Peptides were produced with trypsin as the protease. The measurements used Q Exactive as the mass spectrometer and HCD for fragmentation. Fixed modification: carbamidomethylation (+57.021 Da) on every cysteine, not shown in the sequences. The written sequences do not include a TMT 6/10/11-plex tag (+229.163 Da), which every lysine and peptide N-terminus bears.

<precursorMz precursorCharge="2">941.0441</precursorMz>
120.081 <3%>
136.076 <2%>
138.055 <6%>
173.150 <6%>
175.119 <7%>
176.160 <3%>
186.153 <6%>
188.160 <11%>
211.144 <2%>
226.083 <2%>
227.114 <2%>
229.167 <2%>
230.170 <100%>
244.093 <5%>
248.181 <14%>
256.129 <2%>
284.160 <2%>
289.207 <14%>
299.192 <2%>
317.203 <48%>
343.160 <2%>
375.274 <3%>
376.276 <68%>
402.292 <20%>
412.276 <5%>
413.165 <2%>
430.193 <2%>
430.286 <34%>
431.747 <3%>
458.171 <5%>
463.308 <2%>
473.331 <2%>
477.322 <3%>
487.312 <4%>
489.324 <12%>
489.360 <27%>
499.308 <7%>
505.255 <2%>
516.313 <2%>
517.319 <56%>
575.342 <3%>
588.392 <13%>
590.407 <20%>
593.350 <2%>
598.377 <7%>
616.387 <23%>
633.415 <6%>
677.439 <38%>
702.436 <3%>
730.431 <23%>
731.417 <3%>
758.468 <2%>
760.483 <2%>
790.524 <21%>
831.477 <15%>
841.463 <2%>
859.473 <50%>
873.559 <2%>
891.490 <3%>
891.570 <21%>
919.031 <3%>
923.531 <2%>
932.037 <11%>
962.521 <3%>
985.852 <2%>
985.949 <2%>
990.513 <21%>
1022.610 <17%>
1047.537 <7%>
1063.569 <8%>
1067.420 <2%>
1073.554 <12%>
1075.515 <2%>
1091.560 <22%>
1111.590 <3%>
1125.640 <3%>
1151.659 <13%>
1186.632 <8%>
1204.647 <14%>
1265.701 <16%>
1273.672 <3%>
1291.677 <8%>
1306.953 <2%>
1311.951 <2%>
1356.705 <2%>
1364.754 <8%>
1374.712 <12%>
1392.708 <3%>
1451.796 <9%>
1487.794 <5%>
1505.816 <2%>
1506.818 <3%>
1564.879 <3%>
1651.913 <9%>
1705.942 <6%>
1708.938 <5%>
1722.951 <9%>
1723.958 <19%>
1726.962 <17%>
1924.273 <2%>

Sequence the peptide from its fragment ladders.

For the precursor at m/z 941.0441 in charge state 2+, the neutral mass is 1880.074 Da.

y series, C-terminal end first, starting from the mass of water plus a proton (19.018):
y1 376.276: +357.258 = K(+229.16)
y2 489.360: +113.084 = L/I
y3 590.407: +101.047 = T
y4 677.439: +87.032 = S
y5 790.524: +113.085 = L/I
y6 891.570: +101.046 = T
y7 1022.610: +131.040 = M
y8 1151.659: +129.049 = E
y9 1265.701: +114.042 = N
y10 1364.754: +99.053 = V
y11 1451.796: +87.042 = S
y12 1564.879: +113.083 = L/I
Remaining mass between the last y ion and MH+: 316.20 = S with the terminal +229.16

b series | from N-terminus | start H+ (1.007):
b1 317.203: +316.196 = S with the terminal +229.16
b2 430.286: +113.083 = L/I
b3 517.319: +87.033 = S
b4 616.387: +99.068 = V
b5 730.431: +114.044 = N
b6 859.473: +129.042 = E
b7 990.513: +131.040 = M
b8 1091.560: +101.047 = T
b9 1204.647: +113.087 = L/I
b10 1291.677: +87.030 = S
b12 1505.816: +214.139 = a gap consistent with L/I + T
(MH+ - H2O) less the final b ion: 357.25 = K(+229.16)

Assigned peptide SLSVNEMTLSTLK, theoretical mass 1880.069 Da. Telling L from I takes more than these masses.

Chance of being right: 99%
Assigned peaks: 376.276 -> y1 +K; 489.360 -> y2 +L; 590.407 -> y3 +T; 677.439 -> y4 +S; 790.524 -> y5 +L; 891.570 -> y6 +T; 1022.610 -> y7 +M; 1151.659 -> y8 +E; 1265.701 -> y9 +N; 1364.754 -> y10 +V; 1451.796 -> y11 +S; 1564.879 -> y12 +L; 317.203 -> b1 +S; 430.286 -> b2 +L; 517.319 -> b3 +S; 616.387 -> b4 +V; 730.431 -> b5 +N; 859.473 -> b6 +E; 990.513 -> b7 +M; 1091.560 -> b8 +T; 1204.647 -> b9 +L; 1291.677 -> b10 +S; 1505.816 -> b12 +TL; 873.559 -> y6-H2O; 412.276 -> b2-H2O; 499.308 -> b3-H2O; 598.377 -> b4-H2O; 841.463 -> b6-H2O; 1073.554 -> b8-H2O; 1186.632 -> b9-H2O; 1273.672 -> b10-H2O; 1374.712 -> b11-H2O; 1487.794 -> b12-H2O; 289.207 -> a1; 402.292 -> a2; 489.324 -> a3; 588.392 -> a4; 702.436 -> a5; 831.477 -> a6; 962.521 -> a7; 1063.569 -> a8; 932.037 -> p-H2O++; 226.083 -> int NE-H2O; 244.093 -> int NE; 343.160 -> int VNE; 430.193 -> int SVNE; 230.170 -> intact tag; 1506.818 -> b12 isotope